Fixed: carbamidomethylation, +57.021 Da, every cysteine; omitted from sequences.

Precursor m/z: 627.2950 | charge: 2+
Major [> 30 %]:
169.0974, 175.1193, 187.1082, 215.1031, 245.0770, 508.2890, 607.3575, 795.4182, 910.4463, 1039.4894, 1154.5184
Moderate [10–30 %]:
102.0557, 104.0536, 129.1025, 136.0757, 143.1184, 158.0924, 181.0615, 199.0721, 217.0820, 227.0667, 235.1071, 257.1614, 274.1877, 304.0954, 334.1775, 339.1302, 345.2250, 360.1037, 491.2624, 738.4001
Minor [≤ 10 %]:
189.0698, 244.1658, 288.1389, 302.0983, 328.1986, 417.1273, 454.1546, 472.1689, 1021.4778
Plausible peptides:
- VDEDGMVYAVR	0.99
Modified residues: none
Elemental formula: C53H84N14O19S
Theoretical neutral mass: 1252.5758 Da
Bonds covered: 10 of 10
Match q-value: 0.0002
Protein match: Cadherin-2 (CDH2, P19022)
Protein positions: 81-91
Neutral mass: 1252.575 Da
Order taken from the database: none
Peak labels:
* 175.1193 = y1
* 274.1877 = y2
* 345.2250 = y3
* 508.2890 = y4
* 607.3575 = y5
* 738.4001 = y6
* 795.4182 = y7
* 910.4463 = y8
* 1039.4894 = y9
* 1154.5184 = y10
* 215.1031 = b2
* 158.0924 = y1-NH3
* 257.1614 = y2-NH3
* 328.1986 = y3-NH3
* 491.2624 = y4-NH3
* 1021.4778 = y9-H2O
* 187.1082 = a2
* 189.0698 = internal-GM
* 217.0820 = internal-DE-CO
* 227.0667 = internal-DE-H2O
* 235.1071 = internal-YA
* 245.0770 = internal-DE
* 288.1389 = internal-GMV
* 302.0983 = internal-EDG
* 304.0954 = internal-DGM
* 334.1775 = internal-VYA
* 360.1037 = internal-DED
* 417.1273 = internal-DEDG
* 102.0557 = imm. E
* 104.0536 = imm. M
* 136.0757 = imm. Y

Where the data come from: The sample originates from Homo sapiens. The enzyme used for digestion was trypsin. Instrument: Q Exactive (fragmentation by HCD).